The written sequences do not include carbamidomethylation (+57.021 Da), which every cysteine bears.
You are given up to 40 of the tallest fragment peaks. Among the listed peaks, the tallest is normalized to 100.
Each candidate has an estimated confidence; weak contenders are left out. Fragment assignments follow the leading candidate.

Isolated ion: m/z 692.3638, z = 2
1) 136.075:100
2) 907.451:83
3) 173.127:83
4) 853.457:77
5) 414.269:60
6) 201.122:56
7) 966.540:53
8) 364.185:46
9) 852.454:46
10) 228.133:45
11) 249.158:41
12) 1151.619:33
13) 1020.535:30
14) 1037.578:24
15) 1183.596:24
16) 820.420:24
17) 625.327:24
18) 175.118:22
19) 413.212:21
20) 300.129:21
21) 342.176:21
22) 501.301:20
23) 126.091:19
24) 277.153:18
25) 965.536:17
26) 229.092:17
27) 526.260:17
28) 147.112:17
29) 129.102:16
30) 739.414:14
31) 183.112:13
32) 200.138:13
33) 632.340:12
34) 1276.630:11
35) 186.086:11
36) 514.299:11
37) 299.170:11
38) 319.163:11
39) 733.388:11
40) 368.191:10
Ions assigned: immonium Y = 136.075, y9 = 907.451, a2 = 173.127, y4 = 414.269, b2 = 201.122, b3 = 364.185, internal IY-CO = 249.158, y10 = 1020.535, y11 = 1183.596, y8 = 820.420, y5 = 501.301, internal IY = 277.153, y1 = 147.112, y1-H2O = 129.102, b2-H2O = 183.112, y6 = 632.340, y7 = 733.388
Sequences that fit:
1. SIYLSSTMSPGIK, probability 99%
Modifications: none | Matched intensity: 54% | Order taken from the database: S1-I2, P10-I12

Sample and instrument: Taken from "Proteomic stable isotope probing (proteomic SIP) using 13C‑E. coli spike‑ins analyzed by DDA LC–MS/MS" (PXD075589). Benchmarking of proteomic stable isotope probing: peptides from E. coli grown with defined 13C enrichment (2%, 5%, 50%) were spiked into mouse fecal microbiome peptides at 10:1 or 100:1 ratios, in triplicate. The aim was to assess detection and atom% quantification of labeled peptides in a complex community background. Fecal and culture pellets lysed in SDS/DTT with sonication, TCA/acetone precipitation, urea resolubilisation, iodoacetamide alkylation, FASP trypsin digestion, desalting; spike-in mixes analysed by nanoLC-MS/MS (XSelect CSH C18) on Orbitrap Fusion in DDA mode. The peptides result from digestion with trypsin. Peptides were fragmented with HCD and the spectra were recorded on Orbitrap Fusion.